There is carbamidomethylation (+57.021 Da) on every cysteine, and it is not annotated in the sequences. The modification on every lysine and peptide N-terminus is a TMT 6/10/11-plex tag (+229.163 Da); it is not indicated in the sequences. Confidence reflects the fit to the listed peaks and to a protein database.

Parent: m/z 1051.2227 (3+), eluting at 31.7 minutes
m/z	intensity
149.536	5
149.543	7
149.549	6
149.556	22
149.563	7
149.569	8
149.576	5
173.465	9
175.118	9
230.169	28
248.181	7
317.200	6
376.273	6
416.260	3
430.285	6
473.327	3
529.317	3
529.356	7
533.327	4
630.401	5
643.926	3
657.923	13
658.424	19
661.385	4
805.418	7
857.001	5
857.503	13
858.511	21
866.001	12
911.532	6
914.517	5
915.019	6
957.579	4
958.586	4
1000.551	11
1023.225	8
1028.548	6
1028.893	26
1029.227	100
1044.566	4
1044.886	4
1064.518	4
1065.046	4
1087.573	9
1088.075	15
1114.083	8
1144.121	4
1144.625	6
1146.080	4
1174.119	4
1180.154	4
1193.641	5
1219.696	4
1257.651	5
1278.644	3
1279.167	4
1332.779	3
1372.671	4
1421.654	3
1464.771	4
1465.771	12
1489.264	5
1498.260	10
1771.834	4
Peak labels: 175.118 is y1 +R; 805.418 is y6; 1219.696 is y8 +GK; 1332.779 is y9 +I; 866.001 is y13^2; 533.327 is b3 +FGV; 661.385 is b4 +Q; 1421.654 is b10; 1174.119 is b17^2; 1489.264 is b22^2; 857.001 is y13-H2O^2; 914.517 is y14-H2O^2; 230.169 is tag ion; 915.019 is y14-H2O^2 13C
Putative IDs:
* FGVQCNELEDGIEVIGKPYQELR (prob. 90%)
Elemental formula: C134[13C]8H225N33[15N]2O43S
Error: +1.2 ppm
Explained intensity: 17%
Bonds covered: 7 of 22
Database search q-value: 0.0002
Measured neutral mass: 3150.646 Da
Residues the ladder does not order: F1-V3, C5-D10, G11-V14, G16-K17, P18-L22

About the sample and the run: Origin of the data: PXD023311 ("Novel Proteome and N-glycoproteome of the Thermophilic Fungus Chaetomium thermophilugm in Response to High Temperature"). The specimen is from Thermochaetoides thermophila. Sample details: strain: CGMCC 3.17990; material: mycelium; medium: CCM medium; time: 3 days growth; temperature: 30, 50 and 55 °C mixed in one TMT set; fraction: 15. Proteins were cut into peptides with trypsin. Note that the data were acquired on Q Exactive Plus with HCD fragmentation.